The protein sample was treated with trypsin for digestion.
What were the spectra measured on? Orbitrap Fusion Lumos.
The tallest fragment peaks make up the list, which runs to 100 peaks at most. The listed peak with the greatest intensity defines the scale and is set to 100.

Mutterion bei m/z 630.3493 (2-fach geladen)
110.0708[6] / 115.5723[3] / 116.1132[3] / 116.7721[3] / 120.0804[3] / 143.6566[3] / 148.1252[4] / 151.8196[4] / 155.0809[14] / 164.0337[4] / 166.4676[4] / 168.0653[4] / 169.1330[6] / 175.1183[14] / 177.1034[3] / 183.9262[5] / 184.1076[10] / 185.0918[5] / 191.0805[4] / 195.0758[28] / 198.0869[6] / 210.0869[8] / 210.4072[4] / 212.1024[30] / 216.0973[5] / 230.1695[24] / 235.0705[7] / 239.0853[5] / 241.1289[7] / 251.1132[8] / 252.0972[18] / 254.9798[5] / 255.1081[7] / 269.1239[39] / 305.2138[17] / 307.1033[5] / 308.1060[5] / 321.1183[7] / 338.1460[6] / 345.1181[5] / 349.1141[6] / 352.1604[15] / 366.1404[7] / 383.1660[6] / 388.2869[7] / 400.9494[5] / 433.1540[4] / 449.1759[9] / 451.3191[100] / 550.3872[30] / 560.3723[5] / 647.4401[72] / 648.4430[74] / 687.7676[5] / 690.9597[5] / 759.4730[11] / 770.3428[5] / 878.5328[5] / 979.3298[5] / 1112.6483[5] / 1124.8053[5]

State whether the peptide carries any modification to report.
Yes, the peptide bears a TMTpro tag on K9.

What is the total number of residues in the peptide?
9 residues long.

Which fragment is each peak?
451.3191,y(1)+ +K[TMTpro]
550.3872,y(2)+ +V
647.4401,y(3)+ +P
212.1024,b(2)+ +NP
269.1239,b(3)+ +G
383.1660,b(4)+ +N
195.0758,b(2)-NH3+
251.1132,b(3)-H2O+
252.0972,b(3)-NH3+
366.1404,b(4)-NH3+
184.1076,a(2)+
241.1289,a(3)+
155.0809,internal-PG
198.0869,internal-NT-H2O
216.0973,internal-NT
305.2138,cleaved tag

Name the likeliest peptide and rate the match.
#1 NPGNTEPVK[TMTpro] [99%]

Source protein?
Pre-rRNA-processing protein TSR1 homolog (Tsr1, Q5SWD9), residues 600 to 608.

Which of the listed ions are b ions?
b2, b3 and b4.